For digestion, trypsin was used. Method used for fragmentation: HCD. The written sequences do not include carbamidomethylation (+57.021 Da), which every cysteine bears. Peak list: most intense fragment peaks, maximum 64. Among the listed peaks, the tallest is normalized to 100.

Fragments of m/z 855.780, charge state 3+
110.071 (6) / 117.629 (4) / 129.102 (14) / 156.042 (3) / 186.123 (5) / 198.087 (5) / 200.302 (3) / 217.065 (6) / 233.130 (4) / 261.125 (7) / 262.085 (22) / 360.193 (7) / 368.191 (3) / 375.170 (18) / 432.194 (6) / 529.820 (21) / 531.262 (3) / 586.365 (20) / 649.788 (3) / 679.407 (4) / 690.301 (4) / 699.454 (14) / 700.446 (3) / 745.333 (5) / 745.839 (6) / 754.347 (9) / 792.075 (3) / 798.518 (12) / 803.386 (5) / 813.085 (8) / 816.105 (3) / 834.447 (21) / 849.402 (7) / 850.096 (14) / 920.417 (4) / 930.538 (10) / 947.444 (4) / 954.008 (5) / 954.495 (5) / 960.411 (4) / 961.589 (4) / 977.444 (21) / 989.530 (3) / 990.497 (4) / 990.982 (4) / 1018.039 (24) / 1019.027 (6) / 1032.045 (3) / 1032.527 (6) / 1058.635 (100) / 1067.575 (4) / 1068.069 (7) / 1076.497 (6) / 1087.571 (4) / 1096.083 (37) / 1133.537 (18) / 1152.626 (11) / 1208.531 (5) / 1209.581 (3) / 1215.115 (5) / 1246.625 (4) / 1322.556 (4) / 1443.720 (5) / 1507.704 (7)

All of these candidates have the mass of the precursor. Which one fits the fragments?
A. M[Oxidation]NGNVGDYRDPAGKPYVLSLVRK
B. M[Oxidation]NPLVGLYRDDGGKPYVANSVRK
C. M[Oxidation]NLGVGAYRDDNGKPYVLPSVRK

Candidate C: M[Oxidation]NLGVGAYRDDNGKPYVLPSVRK. Matched b and y ions per candidate: 2 for A, 2 for B and 23 for C.

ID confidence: firm
Fragment annotation: y1-H2O at 129.10 | int(GK) at 186.12 | b2-CH4SO at 198.09 | int(PY-CO) at 233.13 | int(PY) at 261.13 | b2 at 262.09 | int(PYV) at 360.19 | b4-CH4SO at 368.19 | b3 at 375.17 | b4 at 432.19 | y9²⁺ at 529.82 | b5 at 531.26 | y5 at 586.37 | y12²⁺ at 679.41 | b13²⁺ at 690.30 | y6 at 699.45 | b14-H2O²⁺ at 745.33 | b14-NH3²⁺ at 745.84 | b14²⁺ at 754.35 | y7 at 798.52 | p-CH4SO³⁺ at 834.45 | p-NH3³⁺ at 850.10 | y16²⁺ at 954.01 | y8 at 961.59 | y17²⁺ at 989.53 | b18²⁺ at 990.50 | y18²⁺ at 1018.04 | y9 at 1058.64 | y19²⁺ at 1067.58 | y19²⁺ 13C at 1068.07 | b10-NH3 at 1076.50 | y20-NH3²⁺ at 1087.57 | y20²⁺ at 1096.08 | y21²⁺ at 1152.63 | b11 at 1208.53 | b12 at 1322.56 | b14 at 1507.70